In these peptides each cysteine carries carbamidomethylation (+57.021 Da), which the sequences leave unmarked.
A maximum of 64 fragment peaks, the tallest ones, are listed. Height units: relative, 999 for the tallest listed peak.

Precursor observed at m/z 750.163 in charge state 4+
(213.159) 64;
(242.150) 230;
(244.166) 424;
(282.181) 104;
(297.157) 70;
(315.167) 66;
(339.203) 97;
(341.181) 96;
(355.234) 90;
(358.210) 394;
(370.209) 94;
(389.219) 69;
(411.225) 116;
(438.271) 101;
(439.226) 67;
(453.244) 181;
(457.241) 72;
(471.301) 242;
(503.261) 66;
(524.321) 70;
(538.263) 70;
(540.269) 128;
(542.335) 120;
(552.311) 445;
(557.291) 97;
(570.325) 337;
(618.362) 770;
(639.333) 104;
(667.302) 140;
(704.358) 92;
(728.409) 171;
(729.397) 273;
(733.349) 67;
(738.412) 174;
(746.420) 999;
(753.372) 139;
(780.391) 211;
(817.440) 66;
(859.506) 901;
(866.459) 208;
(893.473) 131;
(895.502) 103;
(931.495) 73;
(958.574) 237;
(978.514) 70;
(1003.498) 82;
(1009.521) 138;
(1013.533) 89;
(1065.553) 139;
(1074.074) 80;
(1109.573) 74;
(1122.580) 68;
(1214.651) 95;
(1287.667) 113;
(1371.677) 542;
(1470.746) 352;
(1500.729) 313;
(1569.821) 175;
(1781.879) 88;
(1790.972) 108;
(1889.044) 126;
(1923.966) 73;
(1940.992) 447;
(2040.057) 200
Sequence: VGVNSIPAIEEVNIFKDDVVIQFINPK (confidence 99%)
Modified residues: none
Molecular formula: C138H221N33O41
Matched intensity: 65%
Bond coverage: 15 of 26
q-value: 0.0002
Source protein: Nascent polypeptide-associated complex subunit beta (At1g73230, Q9CAT7)
Organism: Arabidopsis thaliana
Stretches of unproven order: V1-N4, P7-A8, N13-D18, P26-K27
Peaks accounted for: y6 at 746.420, y7 at 859.506, y5 at 618.362, b18 at 1940.992, b6-H2O at 552.311, y2 at 244.166, y3 at 358.210, b6 at 570.325, y6-NH3 at 729.397, y4 at 471.301, y8 at 958.574, internal IQ at 242.150, b19 at 2040.057, b8 at 738.412, y18-NH3^2+ at 1065.553, internal PAIEE at 540.269, y16 at 1889.044, internal PAIE at 411.225, internal IPA at 282.181, internal PAIEEV at 639.333, y15^2+ at 895.502, y3-NH3 at 341.181, y21^2+ at 1214.651, b4 at 370.209, y18^2+ at 1074.074, b11 at 1109.573, b18-NH3 at 1923.966, b5 at 457.241, internal NSI-H2O at 297.157, internal IQF at 389.219, b5-H2O at 439.226, internal NSI at 315.167, internal QFIN at 503.261, internal VI at 213.159

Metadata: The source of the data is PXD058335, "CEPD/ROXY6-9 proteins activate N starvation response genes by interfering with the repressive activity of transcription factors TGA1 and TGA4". Organism of origin: Arabidopsis thaliana. Recorded for this sample: strain: Col-0; material: root; treatment: biotin 150 µM, 1 h; extract: streptavidin pull-down of biotinylated proteins. Cleavage enzyme: trypsin. Acquisition was done on Q Exactive HF. The peak lists were processed by MaxQuant, which moves fragments of known charge to their 1+ m/z.